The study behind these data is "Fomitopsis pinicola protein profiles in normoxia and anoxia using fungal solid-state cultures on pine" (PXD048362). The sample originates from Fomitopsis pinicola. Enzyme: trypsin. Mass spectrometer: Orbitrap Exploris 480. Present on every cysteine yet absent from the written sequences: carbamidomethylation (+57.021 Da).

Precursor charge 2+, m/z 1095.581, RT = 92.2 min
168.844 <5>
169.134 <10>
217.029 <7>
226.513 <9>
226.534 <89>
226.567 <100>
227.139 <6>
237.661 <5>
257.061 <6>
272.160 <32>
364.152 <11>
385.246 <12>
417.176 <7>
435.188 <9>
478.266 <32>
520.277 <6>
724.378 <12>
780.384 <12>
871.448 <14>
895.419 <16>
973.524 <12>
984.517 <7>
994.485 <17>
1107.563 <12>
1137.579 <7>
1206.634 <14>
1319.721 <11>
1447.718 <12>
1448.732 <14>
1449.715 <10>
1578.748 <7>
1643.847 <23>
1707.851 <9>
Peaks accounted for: y4 478.27 | b3 272.16 | y10 994.49 | y9 895.42 | y12 1206.63 | b8 871.45 | b7-H2O 724.38 | b4 385.25 | y11 1107.56 | y8 780.38 | y13 1319.72 | b9 984.52
Candidate sequences:
1) TGLLVEEEIVLVDGSGTPYAK | probable
Modified residues: none; Intensity explained: 34%; Order taken from the database: T1-L3, V5-E8, G14-T17, P18-K21